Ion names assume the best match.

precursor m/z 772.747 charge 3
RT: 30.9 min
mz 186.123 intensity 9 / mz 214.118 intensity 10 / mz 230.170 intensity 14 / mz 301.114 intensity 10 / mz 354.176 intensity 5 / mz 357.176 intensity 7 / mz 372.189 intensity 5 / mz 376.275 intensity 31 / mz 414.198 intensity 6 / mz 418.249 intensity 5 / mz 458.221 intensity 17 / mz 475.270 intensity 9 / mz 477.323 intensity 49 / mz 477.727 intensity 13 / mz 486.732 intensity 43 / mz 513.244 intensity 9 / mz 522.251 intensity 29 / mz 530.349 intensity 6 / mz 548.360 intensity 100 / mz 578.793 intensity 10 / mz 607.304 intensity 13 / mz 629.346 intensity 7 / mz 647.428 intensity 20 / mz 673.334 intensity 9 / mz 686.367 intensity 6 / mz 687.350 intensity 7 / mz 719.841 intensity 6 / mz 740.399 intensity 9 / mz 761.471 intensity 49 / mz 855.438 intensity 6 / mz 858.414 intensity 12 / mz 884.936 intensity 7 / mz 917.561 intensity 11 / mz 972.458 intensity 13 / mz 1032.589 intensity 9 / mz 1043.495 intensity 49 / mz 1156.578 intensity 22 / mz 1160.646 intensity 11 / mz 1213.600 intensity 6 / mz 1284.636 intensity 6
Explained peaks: 186.12 int VN-CO, 214.12 int VN, 230.17 intact tag, 301.11 int DGGA, 357.18 int LGAD, 376.28 y1, 418.25 b2, 475.27 b3, 477.32 y2, 530.35 y3-H2O, 548.36 y3, 629.35 b5, 647.43 y4, 686.37 b6, 761.47 y5, 858.41 b8, 917.56 y7, 972.46 b10, 1032.59 y8, 1043.50 b11, 1156.58 b12, 1160.65 y10, 1213.60 b13, 1284.64 b14
Match: [TMT6plex]-STGPGGGDGGALGADGVNVATK[TMT6plex], 0.99
Modifications: a TMT 6/10/11-plex tag on the N-terminus and a TMT 6/10/11-plex tag on K22
Molecular formula: C91[13C]8H164N26[15N]2O35
Monoisotopic mass: 2315.2123 Da
Share of listed intensity explained: 71%
Backbone bonds with an ion: 16 of 21
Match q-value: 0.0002
Protein: Outer membrane homotrimeric porin (DQK91_00960, A0A6P1ZL49)
Location: 91-112

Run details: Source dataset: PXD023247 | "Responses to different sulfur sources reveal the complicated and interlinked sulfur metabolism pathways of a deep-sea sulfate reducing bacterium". Sample: Oceanidesulfovibrio marinus. Digestion: trypsin. Acquisition details: instrument Q Exactive Plus, fragmentation HCD.